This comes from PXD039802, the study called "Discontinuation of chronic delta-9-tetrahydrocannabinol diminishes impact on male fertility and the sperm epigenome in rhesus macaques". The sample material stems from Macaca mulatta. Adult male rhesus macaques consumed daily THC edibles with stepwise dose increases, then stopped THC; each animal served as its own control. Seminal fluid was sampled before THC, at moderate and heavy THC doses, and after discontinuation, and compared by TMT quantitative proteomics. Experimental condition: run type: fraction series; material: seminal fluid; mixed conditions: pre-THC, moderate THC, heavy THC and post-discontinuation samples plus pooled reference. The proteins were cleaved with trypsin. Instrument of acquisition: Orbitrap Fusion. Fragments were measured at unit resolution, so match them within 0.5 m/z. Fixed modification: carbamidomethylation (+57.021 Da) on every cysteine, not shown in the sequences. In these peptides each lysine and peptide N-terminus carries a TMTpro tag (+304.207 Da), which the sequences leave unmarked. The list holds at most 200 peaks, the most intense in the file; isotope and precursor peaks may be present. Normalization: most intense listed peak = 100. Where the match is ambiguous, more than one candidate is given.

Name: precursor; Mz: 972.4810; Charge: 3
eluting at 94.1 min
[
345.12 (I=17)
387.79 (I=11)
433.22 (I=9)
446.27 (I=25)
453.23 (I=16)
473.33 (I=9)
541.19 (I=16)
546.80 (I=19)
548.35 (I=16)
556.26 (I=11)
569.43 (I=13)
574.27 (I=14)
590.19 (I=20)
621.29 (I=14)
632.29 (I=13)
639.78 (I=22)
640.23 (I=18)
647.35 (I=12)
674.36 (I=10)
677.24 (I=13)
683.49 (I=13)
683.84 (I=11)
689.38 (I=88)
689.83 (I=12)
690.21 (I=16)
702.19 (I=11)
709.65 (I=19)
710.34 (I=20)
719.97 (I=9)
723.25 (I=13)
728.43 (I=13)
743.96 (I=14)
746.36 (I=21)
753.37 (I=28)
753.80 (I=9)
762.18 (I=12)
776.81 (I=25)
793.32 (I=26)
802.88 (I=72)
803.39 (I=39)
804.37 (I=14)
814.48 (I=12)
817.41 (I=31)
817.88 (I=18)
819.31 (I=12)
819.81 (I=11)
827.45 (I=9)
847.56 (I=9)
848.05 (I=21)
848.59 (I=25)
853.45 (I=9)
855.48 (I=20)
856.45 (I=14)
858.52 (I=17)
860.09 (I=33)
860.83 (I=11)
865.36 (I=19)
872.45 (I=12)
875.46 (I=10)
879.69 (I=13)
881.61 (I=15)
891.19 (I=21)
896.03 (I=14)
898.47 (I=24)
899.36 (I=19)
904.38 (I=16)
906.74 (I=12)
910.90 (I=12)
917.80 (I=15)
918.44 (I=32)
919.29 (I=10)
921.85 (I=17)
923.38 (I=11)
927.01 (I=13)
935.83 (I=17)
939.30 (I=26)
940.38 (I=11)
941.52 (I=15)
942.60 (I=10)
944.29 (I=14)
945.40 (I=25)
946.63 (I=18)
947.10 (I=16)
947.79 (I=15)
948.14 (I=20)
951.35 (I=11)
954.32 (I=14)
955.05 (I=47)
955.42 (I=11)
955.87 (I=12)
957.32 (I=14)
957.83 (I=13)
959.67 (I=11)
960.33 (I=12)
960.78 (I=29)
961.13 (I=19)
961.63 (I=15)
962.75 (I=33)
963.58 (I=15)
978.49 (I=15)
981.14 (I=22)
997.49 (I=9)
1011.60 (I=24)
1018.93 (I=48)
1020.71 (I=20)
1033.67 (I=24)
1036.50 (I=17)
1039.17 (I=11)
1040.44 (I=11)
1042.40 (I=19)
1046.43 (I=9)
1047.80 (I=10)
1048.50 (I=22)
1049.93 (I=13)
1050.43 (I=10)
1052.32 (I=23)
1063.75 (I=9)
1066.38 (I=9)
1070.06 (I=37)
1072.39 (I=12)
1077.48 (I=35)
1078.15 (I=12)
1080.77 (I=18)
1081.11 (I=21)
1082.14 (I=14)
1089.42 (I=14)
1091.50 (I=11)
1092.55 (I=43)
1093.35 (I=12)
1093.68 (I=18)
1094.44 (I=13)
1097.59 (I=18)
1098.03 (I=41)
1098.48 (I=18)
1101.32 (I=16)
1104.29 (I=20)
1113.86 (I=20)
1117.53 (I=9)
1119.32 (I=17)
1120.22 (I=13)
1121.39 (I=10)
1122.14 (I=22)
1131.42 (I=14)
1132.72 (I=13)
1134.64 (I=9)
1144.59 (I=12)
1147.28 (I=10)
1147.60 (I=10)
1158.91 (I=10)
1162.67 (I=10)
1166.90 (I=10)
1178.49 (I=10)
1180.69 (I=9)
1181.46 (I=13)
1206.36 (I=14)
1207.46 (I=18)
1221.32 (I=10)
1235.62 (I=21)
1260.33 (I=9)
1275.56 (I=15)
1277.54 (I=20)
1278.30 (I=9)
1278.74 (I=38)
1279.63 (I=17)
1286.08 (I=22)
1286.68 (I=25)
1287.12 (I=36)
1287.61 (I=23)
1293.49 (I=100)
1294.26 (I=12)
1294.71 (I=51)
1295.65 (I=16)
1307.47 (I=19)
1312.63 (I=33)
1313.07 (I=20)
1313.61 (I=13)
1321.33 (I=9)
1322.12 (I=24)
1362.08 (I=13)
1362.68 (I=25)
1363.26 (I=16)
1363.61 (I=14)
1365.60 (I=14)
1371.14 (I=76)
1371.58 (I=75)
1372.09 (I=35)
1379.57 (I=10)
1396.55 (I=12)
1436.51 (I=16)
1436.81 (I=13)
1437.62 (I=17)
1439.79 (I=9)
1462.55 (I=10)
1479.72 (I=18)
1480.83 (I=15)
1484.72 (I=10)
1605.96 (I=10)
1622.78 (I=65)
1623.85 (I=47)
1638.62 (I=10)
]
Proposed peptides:
#1 DGLVGAQFWSASVSCQTQDQTAVR [almost certain]
Calculated mass: 2914.4204 Da
Precursor error: +0.3 ppm
Cleavages seen: 13 of 23
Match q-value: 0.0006
Ion assignments: y4 = 446.27; y5 = 574.27; y8 = 918.44; y9 = 1046.43; y11 = 1293.49; y13 = 1479.72; y15++ = 819.31; b5 = 746.36; b8 = 1092.55; b9 = 1278.74; b10 = 1365.60; b11 = 1436.81; b13 = 1622.78; b14++ = 855.48; b20++ = 1235.62; b21++ = 1286.08; b23++ = 1371.14; y5-H2O = 556.26; y11-H2O = 1275.56; b5-H2O = 728.43; b13-H2O++ = 802.88; b22-H2O++ = 1312.63; y3 or y6++ = 345.12; b4 or y6 = 689.38; y7 or b6 = 817.41; y18++ or b17++ = 1049.93; y8 isotope = 919.29; b8 isotope = 1093.35; b9 isotope = 1279.63; y13 isotope = 1480.83; b13 isotope = 1623.85